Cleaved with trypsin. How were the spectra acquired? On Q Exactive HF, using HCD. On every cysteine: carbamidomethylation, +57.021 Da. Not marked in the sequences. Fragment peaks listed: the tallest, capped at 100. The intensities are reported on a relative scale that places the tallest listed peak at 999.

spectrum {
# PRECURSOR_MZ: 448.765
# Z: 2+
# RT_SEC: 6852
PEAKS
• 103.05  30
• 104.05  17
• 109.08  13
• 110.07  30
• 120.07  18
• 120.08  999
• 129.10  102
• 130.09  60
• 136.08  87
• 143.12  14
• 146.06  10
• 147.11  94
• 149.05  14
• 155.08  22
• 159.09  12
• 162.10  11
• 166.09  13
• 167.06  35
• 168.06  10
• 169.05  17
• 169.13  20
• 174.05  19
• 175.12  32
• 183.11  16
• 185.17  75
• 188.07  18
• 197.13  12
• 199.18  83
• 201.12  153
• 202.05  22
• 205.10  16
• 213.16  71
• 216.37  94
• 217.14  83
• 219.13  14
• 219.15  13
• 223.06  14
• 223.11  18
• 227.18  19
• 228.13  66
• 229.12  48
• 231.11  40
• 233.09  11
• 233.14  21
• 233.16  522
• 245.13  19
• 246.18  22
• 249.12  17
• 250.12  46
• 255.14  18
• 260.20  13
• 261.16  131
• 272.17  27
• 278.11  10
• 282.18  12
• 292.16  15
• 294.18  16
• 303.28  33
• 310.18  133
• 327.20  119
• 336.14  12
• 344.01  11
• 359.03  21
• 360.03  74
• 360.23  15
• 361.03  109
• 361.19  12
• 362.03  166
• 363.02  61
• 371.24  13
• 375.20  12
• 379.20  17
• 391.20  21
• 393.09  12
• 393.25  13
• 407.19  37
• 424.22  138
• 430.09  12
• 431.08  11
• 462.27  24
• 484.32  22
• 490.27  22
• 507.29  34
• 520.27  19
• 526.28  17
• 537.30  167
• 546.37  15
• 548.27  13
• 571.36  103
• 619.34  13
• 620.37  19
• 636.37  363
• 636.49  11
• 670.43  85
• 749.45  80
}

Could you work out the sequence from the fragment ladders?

The precursor appears at m/z 448.765 with charge 2+; its neutral mass is 895.515 Da.

Here is the y series, read from the C-terminus and starting from water plus a proton (19.018):
y1 147.11: +128.09 = K
y2 310.18: +163.07 = Y
y3 424.22: +114.04 = N
y4 537.30: +113.08 = L/I
y5 636.37: +99.07 = V
y6 749.45: +113.08 = L/I
Going from the last y ion to the whole peptide (MH+): 147.07 = F

b series | from N-terminus | start H+ (1.007):
b2 261.16: +260.15 = a gap that could be F + L/I
b3 360.23: +99.07 = V

Calculated mass 895.517 Da; matched peptide FLVLNYK. The steps do not tell L from I, so the letters chosen there are not shown by the ladders.

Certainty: 0.99
Interpreted peaks: y1 (147.11) | y2 (310.18) | y3 (424.22) | y4 (537.30) | y5 (636.37) | y6 (749.45) | b2 (261.16) | b3 (360.23) | y1-H2O (129.10) | y1-NH3 (130.09) | y2-H2O (292.16) | y3-NH3 (407.19) | y4-NH3 (520.27) | y5-NH3 (619.34) | a2 (233.16) | LV-CO internal (185.17) | LV internal (213.16) | LN internal (228.13) | NY-CO internal (250.12) | NY internal (278.11) | VLN internal (327.20) | LNY internal (391.20) | VLNY internal (490.27) | immonium F (120.08) | immonium Y (136.08)